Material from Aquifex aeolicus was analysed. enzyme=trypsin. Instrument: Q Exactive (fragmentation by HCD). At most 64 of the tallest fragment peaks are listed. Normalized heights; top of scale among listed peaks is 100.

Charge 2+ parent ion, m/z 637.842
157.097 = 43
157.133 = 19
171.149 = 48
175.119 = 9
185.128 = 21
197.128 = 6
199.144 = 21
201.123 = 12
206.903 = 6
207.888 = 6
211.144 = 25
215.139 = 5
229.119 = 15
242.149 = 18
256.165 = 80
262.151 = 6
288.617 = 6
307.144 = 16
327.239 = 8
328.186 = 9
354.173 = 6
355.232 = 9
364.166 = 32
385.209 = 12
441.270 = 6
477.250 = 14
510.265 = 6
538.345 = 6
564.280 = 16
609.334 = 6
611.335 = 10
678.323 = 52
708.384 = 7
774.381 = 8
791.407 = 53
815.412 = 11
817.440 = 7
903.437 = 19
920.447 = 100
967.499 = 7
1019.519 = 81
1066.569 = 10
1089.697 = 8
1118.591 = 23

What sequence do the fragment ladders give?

Charge 2+ and m/z 637.842 put the neutral mass of the precursor at 1273.669 Da.

The y-ion series, read from the C-terminus, with a start of 19.018 (water plus a proton):
y2 307.144: +288.126 = a gap consistent with C(+57.02) + K
y3 364.166: +57.022 = G
y4 477.250: +113.084 = L/I
y5 564.280: +87.030 = S
y6 678.323: +114.043 = N
y7 791.407: +113.084 = L/I
y8 920.447: +129.040 = E
y9 1019.519: +99.072 = V
y10 1118.591: +99.072 = V
Remaining mass between the last y ion and MH+: 156.09 = a gap consistent with R, or G + V

From the N-terminus, the b series, with one proton (1.007) as its origin:
b ion 157.097: +156.090 = a gap consistent with R, or G + V
b ion 256.165: +99.068 = V
b ion 355.232: +99.067 = V

Sequence with mass gaps: {156.090}VVELNSLG{288.126}. I and L are not distinguished.

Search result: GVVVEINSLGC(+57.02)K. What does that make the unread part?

Gap 156.090 -> GV (156.090)
Gap 288.126 -> C(+57.02)K (288.126)
The whole peptide comes to 1273.670 Da, against 1273.669 measured.

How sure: secure
Annotated peaks:
157.097: b2
171.149: internal VV-28
199.144: internal VV
201.123: internal SL
229.119: internal VE
256.165: b3
307.144: y2
327.239: a4
328.186: internal VVE
355.232: b4
364.166: y3
441.270: internal VVEI
477.250: y4
510.265: y9(2+)
564.280: y5
609.334: y11(2+)
678.323: y6
774.381: y7-17
791.407: y7
920.447: y8
1019.519: y9
1118.591: y10